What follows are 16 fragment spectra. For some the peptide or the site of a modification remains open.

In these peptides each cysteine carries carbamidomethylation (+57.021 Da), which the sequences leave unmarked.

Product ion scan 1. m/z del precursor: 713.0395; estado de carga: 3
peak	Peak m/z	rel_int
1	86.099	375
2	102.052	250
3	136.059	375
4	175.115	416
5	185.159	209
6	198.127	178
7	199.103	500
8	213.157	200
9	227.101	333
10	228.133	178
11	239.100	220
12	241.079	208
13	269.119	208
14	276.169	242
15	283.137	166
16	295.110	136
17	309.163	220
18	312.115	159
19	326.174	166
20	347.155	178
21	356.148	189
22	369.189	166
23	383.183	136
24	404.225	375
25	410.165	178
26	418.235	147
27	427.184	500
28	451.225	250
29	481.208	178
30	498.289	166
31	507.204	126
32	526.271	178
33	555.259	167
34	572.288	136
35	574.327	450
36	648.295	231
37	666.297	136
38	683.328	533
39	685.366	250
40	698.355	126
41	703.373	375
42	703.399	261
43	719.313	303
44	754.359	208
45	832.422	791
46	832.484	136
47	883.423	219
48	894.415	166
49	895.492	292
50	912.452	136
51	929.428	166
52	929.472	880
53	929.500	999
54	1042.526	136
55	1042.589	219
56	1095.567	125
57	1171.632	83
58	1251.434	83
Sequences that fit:
1. VLPQGAGSGQAELPEEAVQTR, probability 0.90
Molecular formula: C90H149N27O33; Theoretical neutral mass: 2136.0811 Da; Share of listed intensity explained: 32%; Bond coverage: 7 of 20
Fragment annotation: 276.169 is y2 | 404.225 is y3 | 574.327 is y5 | 703.373 is y6 | 832.422 is y7 | 929.472 is y8 | 213.157 is b2 | 685.366 is y6-18 | 912.452 is y8-17 | 356.148 is PEE internal | 427.184 is PEEA internal | 86.099 is immonium L/I

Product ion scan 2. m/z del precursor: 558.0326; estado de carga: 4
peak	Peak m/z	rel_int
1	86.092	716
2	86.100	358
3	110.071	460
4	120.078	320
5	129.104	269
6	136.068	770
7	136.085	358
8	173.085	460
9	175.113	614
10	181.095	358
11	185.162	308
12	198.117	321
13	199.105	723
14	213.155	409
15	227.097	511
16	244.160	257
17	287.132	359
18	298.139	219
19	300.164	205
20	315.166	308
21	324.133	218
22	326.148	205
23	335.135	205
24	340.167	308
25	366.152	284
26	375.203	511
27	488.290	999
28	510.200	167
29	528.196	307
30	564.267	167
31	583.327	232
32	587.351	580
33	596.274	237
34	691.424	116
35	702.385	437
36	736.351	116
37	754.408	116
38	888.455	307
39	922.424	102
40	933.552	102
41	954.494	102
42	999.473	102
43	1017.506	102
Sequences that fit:
1. LVLEGANGPTYPEADDVLAER, probability 0.90
Molecular formula: C97H153N25O35; Theoretical neutral mass: 2228.0961 Da; Share of listed intensity explained: 33%; Bond coverage: 7 of 20
Fragment annotation: 375.203 is y3 | 488.290 is y4 | 587.351 is y5 | 702.385 is y6 | 888.455 is y8 | 1017.506 is y9 | 754.408 is b8 | 287.132 is y2-17 | 999.473 is y9-18 | 185.162 is a2 | 340.167 is ANGP internal | 528.196 is PEADD internal | 86.100 is immonium L/I

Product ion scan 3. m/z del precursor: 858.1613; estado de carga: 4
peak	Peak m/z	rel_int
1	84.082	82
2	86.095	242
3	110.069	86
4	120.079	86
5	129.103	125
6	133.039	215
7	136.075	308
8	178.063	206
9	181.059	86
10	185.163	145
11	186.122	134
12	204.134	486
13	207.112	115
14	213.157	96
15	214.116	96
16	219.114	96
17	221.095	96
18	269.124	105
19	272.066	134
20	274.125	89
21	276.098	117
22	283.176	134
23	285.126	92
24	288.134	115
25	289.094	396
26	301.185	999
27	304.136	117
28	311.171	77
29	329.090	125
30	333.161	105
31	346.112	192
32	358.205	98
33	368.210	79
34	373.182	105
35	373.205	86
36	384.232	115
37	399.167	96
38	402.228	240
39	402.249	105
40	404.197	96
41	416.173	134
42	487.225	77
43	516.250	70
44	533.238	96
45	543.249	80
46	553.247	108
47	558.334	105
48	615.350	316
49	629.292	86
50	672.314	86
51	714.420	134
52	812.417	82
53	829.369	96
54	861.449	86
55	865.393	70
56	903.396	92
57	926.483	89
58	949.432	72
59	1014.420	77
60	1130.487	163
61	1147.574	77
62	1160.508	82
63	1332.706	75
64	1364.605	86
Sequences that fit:
1. VICQGFTGSQGTFHSEQAIAYGTQM(ox)VGGVTPGK, probability 0.90
Molecular formula: C148H229N41O49S2; Theoretical neutral mass: 3428.6129 Da; Share of listed intensity explained: 43%; Bond coverage: 9 of 32
Fragment annotation: 204.134 is y2 | 301.185 is y3 | 402.228 is y4 | 558.334 is y6 | 615.350 is y7 | 714.420 is y8 | 861.449 is y9 | 1147.574 is y12 | 213.157 is b2 | 129.103 is y1-18 | 186.122 is y2-18 | 283.176 is y3-18 | 185.163 is a2 | 84.082 is immonium K-17 | 86.095 is immonium L/I | 110.069 is immonium H | 120.079 is immonium F | 136.075 is immonium Y

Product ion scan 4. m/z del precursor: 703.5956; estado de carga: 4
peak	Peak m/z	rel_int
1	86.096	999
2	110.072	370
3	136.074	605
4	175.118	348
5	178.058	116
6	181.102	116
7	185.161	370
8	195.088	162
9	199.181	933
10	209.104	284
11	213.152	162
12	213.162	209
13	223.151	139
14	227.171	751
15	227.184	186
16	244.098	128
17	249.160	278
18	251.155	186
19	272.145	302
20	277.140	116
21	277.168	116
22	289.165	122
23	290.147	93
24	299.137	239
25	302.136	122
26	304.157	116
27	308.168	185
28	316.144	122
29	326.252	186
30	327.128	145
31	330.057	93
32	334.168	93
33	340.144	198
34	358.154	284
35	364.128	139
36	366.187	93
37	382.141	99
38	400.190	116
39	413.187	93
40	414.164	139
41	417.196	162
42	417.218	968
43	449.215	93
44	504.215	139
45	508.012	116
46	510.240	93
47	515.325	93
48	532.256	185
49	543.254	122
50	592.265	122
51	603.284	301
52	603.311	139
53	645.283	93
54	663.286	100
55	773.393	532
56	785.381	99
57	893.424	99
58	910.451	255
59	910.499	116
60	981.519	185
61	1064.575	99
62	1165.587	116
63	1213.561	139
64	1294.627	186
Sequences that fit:
1. ILVLYYSM(ox)YGHIETMAHAVADGANR, probability 0.75
2. ILVLYYSMYGHIETM(ox)AHAVADGANR, probability 0.15
Fragment annotation for the first candidate: 175.118 is y1 | 289.165 is y2 | 417.218 is y4 | 532.256 is y5 | 603.284 is y6 | 773.393 is y8 | 910.451 is y9 | 304.157 is y9^3 | 1213.561 is y12 | 227.171 is b2 | 400.190 is y4-17 | 893.424 is y9-17 | 663.286 is y13-17^2 | 981.519 is b8-18 | 199.181 is a2 | 195.088 is GH internal | 209.104 is AH internal | 213.162 is LV internal | 340.144 is MAH internal | 358.154 is YGH internal | 414.164 is YYS internal | 86.096 is immonium L/I | 110.072 is immonium H | 136.074 is immonium Y

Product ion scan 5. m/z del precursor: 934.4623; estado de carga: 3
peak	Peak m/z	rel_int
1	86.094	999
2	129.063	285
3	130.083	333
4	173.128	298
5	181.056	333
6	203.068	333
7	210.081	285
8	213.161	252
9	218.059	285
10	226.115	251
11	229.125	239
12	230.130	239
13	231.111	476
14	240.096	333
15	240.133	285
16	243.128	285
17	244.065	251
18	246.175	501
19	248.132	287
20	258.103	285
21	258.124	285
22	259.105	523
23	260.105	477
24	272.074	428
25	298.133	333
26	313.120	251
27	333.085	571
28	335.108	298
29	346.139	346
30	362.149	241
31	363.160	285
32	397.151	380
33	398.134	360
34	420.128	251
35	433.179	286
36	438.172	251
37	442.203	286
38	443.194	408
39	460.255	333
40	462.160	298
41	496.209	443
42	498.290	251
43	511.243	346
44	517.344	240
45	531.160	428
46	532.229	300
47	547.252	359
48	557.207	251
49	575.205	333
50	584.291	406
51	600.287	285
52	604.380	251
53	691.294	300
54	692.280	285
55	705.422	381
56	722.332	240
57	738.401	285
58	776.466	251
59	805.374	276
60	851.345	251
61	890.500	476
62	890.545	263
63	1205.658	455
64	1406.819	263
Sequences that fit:
1. QFSSCVLIECGDSLDSINATSSAIVK, probability 0.60
2. another sequence or form, probability 0.40
Fragment annotation: 517.344 is y5 | 604.380 is y6 | 705.422 is y7 | 776.466 is y8 | 890.500 is y9 | 1205.658 is y12 | 363.160 is b3 | 258.124 is b2-18 | 259.105 is b2-17 | 346.139 is b3-17 | 433.179 is b4-17 | 691.294 is b6-18 | 692.280 is b6-17 | 805.374 is b7-17 | 335.108 is SSC internal | 420.128 is CGDS internal | 86.094 is immonium L/I

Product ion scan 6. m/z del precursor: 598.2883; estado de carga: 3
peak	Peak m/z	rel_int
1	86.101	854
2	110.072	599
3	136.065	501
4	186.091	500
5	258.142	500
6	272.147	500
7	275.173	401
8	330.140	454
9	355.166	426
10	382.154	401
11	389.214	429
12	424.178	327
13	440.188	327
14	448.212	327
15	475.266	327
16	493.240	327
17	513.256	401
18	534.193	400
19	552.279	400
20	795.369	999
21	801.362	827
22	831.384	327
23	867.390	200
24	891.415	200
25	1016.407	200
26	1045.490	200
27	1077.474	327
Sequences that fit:
1. GQAGSGQIDALNEYNQK, probability 0.90
Molecular formula: C74H117N23O29; Theoretical neutral mass: 1791.8388 Da; Share of listed intensity explained: 41%; Bond coverage: 5 of 16
Fragment annotation: 275.173 is y2 | 389.214 is y3 | 552.279 is y4 | 795.369 is y6 | 186.091 is b2 | 258.142 is y2-17 | 891.415 is y7-17 | 1077.474 is y9-17 | 440.188 is b6-18 | 867.390 is b10-18 | 330.140 is GSGQ internal

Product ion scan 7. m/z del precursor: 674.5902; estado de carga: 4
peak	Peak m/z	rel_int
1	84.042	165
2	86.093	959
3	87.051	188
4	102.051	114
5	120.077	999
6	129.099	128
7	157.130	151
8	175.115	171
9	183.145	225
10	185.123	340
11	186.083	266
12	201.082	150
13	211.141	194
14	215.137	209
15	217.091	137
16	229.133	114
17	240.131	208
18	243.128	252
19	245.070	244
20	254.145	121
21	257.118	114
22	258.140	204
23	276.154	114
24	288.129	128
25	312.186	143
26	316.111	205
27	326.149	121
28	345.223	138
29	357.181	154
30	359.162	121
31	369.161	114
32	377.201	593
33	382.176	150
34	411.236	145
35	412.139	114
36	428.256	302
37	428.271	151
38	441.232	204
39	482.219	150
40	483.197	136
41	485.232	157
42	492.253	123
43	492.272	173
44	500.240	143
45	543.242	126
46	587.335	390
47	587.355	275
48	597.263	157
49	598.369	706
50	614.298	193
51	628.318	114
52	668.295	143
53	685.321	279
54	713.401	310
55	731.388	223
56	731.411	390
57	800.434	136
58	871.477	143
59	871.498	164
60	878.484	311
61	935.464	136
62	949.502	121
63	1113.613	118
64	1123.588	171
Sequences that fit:
1. LAAEDANLSAGGVANAFSSAFGSPITEK, probability 0.90
Molecular formula: C117H183N31O42; Theoretical neutral mass: 2694.3137 Da; Share of listed intensity explained: 25%; Bond coverage: 7 of 27
Fragment annotation: 276.154 is y2 | 377.201 is y3 | 587.335 is y5 | 731.388 is y7 | 949.502 is y9 | 500.240 is b5 | 685.321 is b7 | 258.140 is y2-18 | 482.219 is b5-18 | 668.295 is b7-17 | 157.130 is a2 | 86.093 is immonium L/I

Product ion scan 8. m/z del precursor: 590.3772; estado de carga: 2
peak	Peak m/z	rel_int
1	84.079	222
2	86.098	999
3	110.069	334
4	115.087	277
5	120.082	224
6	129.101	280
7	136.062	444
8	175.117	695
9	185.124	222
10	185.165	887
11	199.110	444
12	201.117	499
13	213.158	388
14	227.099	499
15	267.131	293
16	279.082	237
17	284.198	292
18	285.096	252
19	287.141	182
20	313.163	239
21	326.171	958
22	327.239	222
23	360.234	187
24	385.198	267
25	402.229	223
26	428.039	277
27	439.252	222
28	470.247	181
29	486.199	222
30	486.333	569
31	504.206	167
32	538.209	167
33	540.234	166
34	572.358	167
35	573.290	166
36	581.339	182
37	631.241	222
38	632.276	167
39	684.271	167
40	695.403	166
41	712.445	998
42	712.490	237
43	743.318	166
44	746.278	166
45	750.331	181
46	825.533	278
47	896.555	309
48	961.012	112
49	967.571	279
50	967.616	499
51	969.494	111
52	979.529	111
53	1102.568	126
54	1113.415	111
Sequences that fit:
1. LVAAIPEVIVR, probability 0.99
Molecular formula: C55H98N14O14; Theoretical neutral mass: 1178.7387 Da; Share of listed intensity explained: 41%; Bond coverage: 6 of 10
Fragment annotation: 175.117 is y1 | 486.333 is y4 | 712.445 is y6 | 825.533 is y7 | 896.555 is y8 | 213.158 is b2 | 284.198 is b3 | 695.403 is y6-17 | 185.165 is a2 | 326.171 is PEV internal | 439.252 is IPEV internal | 86.098 is immonium L/I

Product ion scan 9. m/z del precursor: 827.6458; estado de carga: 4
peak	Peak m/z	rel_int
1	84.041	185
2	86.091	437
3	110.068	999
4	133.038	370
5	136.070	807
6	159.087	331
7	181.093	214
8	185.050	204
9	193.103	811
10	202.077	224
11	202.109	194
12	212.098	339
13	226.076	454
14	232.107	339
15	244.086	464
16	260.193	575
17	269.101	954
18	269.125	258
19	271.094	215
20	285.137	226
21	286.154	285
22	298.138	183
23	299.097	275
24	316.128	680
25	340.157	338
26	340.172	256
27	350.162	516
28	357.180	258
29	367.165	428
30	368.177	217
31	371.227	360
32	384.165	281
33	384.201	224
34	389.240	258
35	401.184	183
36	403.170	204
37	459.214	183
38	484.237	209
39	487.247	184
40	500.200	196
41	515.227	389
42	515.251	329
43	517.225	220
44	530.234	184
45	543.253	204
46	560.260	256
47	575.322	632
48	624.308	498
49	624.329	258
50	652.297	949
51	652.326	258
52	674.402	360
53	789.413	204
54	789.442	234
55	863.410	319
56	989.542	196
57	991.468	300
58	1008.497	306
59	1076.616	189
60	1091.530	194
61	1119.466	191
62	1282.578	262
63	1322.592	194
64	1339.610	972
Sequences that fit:
1. HMVFHPNQQYGYCVNELNSSIDVWELK, probability 0.99
Molecular formula: C148H215N39O44S2; Theoretical neutral mass: 3306.5227 Da; Share of listed intensity explained: 35%; Bond coverage: 14 of 26
Fragment annotation: 260.193 is y2 | 389.240 is y3 | 575.322 is y4 | 674.402 is y5 | 789.413 is y6 | 989.542 is y8 | 368.177 is b3 | 515.251 is b4 | 652.297 is b5 | 863.410 is b7 | 991.468 is b8 | 560.260 is b9^2 | 1282.578 is b10 | 1339.610 is b11 | 371.227 is y3-18 | 350.162 is b3-18 | 1322.592 is b11-17 | 624.308 is a5 | 357.180 is NEL internal | 401.184 is DVW internal

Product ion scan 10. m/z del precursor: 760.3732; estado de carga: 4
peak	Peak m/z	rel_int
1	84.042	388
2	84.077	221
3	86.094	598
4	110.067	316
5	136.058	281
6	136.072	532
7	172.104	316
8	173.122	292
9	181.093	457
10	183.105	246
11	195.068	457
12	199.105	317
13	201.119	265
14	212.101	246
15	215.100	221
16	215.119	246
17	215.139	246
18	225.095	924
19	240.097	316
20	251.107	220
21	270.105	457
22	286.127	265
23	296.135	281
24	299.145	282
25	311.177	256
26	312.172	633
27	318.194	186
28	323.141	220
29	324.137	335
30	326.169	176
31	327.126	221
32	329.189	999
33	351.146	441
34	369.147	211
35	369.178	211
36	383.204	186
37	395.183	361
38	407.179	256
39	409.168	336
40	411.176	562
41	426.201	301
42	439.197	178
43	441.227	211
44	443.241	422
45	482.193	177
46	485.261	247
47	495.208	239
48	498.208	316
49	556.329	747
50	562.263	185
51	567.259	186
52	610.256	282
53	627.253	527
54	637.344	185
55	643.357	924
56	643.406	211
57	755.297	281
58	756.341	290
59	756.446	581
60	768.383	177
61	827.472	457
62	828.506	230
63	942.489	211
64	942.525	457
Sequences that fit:
1. SHWSEQQQTTEAGSPTLEVDALSLNPGR, probability 0.90
Molecular formula: C128H200N38O48; Theoretical neutral mass: 3037.4377 Da; Share of listed intensity explained: 38%; Bond coverage: 12 of 27
Fragment annotation: 329.189 is y3 | 443.241 is y4 | 556.329 is y5 | 643.357 is y6 | 756.446 is y7 | 827.472 is y8 | 942.489 is y9 | 225.095 is b2 | 411.176 is b3 | 498.208 is b4 | 627.253 is b5 | 755.297 is b6 | 312.172 is y3-17 | 369.147 is b6-18^2 | 86.094 is immonium L/I

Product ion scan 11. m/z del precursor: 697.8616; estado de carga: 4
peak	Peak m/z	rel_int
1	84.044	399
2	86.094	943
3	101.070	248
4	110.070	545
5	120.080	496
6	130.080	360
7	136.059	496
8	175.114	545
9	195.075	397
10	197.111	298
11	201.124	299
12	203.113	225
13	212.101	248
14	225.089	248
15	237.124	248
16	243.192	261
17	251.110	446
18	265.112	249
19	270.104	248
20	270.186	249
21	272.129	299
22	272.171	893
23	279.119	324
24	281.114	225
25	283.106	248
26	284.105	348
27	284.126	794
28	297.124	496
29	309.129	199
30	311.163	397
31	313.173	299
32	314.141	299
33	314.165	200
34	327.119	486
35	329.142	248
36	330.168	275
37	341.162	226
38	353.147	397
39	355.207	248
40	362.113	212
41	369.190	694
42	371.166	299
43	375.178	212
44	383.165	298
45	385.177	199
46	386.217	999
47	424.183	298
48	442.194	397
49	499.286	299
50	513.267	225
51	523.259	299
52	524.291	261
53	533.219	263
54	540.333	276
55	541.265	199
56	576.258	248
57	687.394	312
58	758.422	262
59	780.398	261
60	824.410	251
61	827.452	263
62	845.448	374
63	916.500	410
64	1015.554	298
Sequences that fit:
1. LLQANPFSSSSTPADSAVVASASTIPNR, probability 0.60
2. another sequence or form, probability 0.40
Fragment annotation: 386.217 is y3 | 687.394 is y6 | 758.422 is y7 | 845.448 is y8 | 916.500 is y9 | 1015.554 is y10 | 369.190 is y3-17 | 827.452 is y8-18 | 499.286 is y10-18^2 | 284.126 is PAD internal | 385.177 is TPAD internal | 442.194 is PADSA internal | 541.265 is PADSAV internal | 84.044 is immonium Q-17 | 86.094 is immonium L/I | 120.080 is immonium F

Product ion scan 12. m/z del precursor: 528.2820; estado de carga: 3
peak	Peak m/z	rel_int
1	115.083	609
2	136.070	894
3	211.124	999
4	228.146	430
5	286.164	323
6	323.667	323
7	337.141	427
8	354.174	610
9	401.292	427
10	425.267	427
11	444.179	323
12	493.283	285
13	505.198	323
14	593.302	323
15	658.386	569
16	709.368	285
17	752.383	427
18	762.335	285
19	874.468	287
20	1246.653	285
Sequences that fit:
1. ARPGAQQSEQELLR, probability 0.90
Molecular formula: C65H111N23O23; Theoretical neutral mass: 1581.8223 Da; Share of listed intensity explained: 23%; Bond coverage: 4 of 13
Fragment annotation: 401.292 is y3 | 658.386 is y5 | 874.468 is y7 | 228.146 is b2 | 709.368 is b7

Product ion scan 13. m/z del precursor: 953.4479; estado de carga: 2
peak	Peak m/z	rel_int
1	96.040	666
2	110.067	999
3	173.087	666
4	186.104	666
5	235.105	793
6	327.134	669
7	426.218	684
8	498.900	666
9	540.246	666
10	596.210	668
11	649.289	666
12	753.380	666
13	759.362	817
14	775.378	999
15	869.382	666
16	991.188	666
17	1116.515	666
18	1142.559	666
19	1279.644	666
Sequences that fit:
1. FSDIWDDMLHIEQEK, probability 0.60
2. another sequence or form, probability 0.40
Fragment annotation: 1142.559 is y9 | 235.105 is b2 | 649.289 is b5

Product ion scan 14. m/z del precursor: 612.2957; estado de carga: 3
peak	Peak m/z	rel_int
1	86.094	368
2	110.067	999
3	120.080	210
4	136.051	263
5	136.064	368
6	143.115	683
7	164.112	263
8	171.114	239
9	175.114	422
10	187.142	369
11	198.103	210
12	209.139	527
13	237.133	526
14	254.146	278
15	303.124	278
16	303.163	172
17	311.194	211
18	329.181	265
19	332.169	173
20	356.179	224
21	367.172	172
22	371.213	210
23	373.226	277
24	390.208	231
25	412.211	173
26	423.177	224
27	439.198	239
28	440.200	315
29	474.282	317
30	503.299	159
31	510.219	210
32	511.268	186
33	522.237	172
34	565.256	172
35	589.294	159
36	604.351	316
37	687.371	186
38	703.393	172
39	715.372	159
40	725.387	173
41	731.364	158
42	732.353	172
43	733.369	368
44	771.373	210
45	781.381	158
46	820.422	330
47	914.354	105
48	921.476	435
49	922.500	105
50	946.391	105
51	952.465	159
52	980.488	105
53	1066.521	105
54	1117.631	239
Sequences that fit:
1. HVSDAFEQTSETISQR, probability 0.90
Molecular formula: C76H119N23O30; Theoretical neutral mass: 1833.8493 Da; Share of listed intensity explained: 32%; Bond coverage: 7 of 15
Fragment annotation: 390.208 is y3 | 503.299 is y4 | 604.351 is y5 | 820.422 is y7 | 921.476 is y8 | 237.133 is b2 | 439.198 is b4 | 715.372 is y6-18 | 110.067 is b2-18^2 | 209.139 is a2 | 86.094 is immonium L/I | 120.080 is immonium F

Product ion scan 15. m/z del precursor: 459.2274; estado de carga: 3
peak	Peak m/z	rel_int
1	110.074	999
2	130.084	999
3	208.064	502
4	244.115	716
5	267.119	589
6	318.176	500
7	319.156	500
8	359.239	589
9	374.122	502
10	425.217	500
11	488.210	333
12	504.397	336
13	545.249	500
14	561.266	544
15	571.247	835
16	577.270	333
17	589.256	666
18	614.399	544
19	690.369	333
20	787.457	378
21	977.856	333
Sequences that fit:
1. RDDTTPLAMGGNK, probability 0.90
Molecular formula: C55H94N18O21S; Theoretical neutral mass: 1374.6562 Da; Share of listed intensity explained: 35%; Bond coverage: 5 of 12
Fragment annotation: 318.176 is y3 | 577.270 is y6 | 690.369 is y7 | 488.210 is b4 | 589.256 is b5 | 130.084 is y1-17 | 571.247 is b5-18

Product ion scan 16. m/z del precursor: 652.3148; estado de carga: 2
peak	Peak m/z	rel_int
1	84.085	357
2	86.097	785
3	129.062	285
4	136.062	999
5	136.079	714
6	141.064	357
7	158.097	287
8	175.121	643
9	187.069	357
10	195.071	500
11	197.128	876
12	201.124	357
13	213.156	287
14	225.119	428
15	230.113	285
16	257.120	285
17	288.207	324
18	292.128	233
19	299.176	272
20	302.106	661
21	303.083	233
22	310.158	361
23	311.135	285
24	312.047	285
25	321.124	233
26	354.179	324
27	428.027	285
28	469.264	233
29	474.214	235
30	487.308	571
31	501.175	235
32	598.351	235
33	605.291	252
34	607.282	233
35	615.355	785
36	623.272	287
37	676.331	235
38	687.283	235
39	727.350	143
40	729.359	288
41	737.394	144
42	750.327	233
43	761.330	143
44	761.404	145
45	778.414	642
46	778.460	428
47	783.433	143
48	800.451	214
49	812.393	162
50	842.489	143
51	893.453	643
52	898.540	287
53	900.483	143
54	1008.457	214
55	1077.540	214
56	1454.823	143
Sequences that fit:
1. (pyro)-QIADDYQQALR, probability 0.99
Molecular formula: C56H86N16O20; Theoretical neutral mass: 1302.6204 Da; Share of listed intensity explained: 31%; Bond coverage: 8 of 10
Fragment annotation: 175.121 is y1 | 288.207 is y2 | 487.308 is y4 | 615.355 is y5 | 778.414 is y6 | 893.453 is y7 | 1008.457 is y8 | 225.119 is b2 | 761.404 is y6-17 | 197.128 is a2 | 86.097 is immonium L/I

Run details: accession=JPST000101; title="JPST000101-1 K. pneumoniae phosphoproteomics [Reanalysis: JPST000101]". Material from Klebsiella pneumoniae was analysed. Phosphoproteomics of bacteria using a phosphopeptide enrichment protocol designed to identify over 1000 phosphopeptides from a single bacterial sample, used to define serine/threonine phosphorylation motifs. Proteolysis: trypsin. Acquisition instrument: TripleTOF 5600.